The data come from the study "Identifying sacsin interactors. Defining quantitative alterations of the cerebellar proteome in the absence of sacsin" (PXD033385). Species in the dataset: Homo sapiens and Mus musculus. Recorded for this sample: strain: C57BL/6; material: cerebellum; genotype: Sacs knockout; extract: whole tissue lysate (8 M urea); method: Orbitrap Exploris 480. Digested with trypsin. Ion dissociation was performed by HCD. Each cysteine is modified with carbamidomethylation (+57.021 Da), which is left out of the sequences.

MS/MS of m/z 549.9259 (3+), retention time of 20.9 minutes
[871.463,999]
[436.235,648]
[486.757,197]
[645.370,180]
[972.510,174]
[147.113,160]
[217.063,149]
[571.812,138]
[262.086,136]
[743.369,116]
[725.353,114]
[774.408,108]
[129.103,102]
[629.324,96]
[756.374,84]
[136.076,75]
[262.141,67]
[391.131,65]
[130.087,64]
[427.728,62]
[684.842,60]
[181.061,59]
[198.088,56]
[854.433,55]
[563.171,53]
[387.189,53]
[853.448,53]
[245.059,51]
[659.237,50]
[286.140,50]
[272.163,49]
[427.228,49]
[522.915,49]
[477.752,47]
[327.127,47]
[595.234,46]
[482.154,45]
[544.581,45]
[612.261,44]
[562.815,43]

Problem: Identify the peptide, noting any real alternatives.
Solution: M[Oxidation]NEDGLTPEQRVDK, probability 99%

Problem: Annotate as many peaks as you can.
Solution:
* 147.113 = y1+
* 262.141 = y2+
* 645.370 = y5+
* 774.408 = y6+
* 871.463 = y7+
* 436.235 = y7++
* 972.510 = y8+
* 486.757 = y8++
* 571.812 = y10++
* 629.324 = y11++
* 262.086 = b2+
* 391.131 = b3+
* 563.171 = b5+
* 129.103 = y1-H2O+
* 130.087 = y1-NH3+
* 853.448 = y7-H2O+
* 854.433 = y7-NH3+
* 427.228 = y7-H2O++
* 427.728 = y7-NH3++
* 477.752 = y8-H2O++
* 684.842 = y12-H2O++
* 198.088 = b2-CH4SO+
* 245.059 = b2-NH3+
* 327.127 = b3-CH4SO+
* 612.261 = b6-CH4SO+
* 659.237 = b6-NH3+
* 272.163 = int. GLT
* 286.140 = int. DGL
* 387.189 = int. DGLT
* 725.353 = int. PEQRVD

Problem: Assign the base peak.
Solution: m/z 871.463 represents y7+, namely the last 7 residues (PEQRVDK), charge 1+.

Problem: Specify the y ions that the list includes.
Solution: y1, y2, y5, y6, y7, y8, y10 and y11.

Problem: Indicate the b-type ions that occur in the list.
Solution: b2, b3 and b5.